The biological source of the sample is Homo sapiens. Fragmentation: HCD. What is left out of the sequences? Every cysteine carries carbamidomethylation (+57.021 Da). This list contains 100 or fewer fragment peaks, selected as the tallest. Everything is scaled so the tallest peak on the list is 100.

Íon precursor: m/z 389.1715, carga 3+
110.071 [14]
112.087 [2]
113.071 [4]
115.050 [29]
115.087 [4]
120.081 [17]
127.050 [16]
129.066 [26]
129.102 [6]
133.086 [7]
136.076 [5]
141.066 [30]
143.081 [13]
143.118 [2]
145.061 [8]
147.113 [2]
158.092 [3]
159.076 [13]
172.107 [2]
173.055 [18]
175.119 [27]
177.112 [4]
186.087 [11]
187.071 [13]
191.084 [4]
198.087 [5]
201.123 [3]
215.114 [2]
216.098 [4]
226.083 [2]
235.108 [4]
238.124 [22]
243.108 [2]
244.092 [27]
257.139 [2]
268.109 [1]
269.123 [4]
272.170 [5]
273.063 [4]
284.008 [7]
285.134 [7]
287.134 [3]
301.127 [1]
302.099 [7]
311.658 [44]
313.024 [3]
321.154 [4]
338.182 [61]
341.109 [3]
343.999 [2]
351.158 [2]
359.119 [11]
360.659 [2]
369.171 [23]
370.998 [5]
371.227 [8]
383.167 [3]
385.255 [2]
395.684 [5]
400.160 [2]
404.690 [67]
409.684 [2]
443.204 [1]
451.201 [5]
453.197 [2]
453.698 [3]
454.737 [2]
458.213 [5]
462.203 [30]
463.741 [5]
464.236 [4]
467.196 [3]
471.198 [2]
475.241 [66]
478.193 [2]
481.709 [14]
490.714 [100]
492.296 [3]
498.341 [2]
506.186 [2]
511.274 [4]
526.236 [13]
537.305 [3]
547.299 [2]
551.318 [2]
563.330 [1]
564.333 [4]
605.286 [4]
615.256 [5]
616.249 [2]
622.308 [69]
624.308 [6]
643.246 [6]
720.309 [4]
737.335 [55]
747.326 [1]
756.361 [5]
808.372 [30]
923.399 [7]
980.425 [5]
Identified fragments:
175.12  y1
338.18  y2
475.24  y3
238.12  y3^2
622.31  y4
311.66  y4^2
737.34  y5
369.17  y5^2
808.37  y6
404.69  y6^2
923.40  y7
462.20  y7^2
980.43  y8
490.71  y8^2
526.24  y9^2
351.16  y9^3
115.05  b2
186.09  b3
243.11  b4
321.15  y2-NH3
458.21  y3-NH3
605.29  y4-NH3
720.31  y5-NH3
360.66  y5-NH3^2
395.68  y6-H2O^2
453.20  y7-H2O^2
481.71  y8-H2O^2
158.09  a3
215.11  a4
383.17  precursor-H2O^3
129.07  int. GA
145.06  int. GD-CO
159.08  int. DA-CO
173.06  int. GD
187.07  int. DA
244.09  int. AGD
257.14  int. FH-CO
285.13  int. FH
301.13  int. HY
302.10  int. DAD
359.12  int. GDAD
400.16  int. DFH
471.20  int. ADFH
110.07  Imm-H
112.09  Imm-R-NH3
120.08  Imm-F
136.08  Imm-Y
Leading candidate: GGAGDADFHYR
Estimated confidence: 0.99
Close rivals: none found
Modifications: none
Monoisotopic mass: 1164.4948 Da
Precursor mass error: -1.9 ppm
Intensity explained: 79%
Taxon: Homo sapiens
Neutral mass: 1164.493 Da
Residues the ladder does not order: none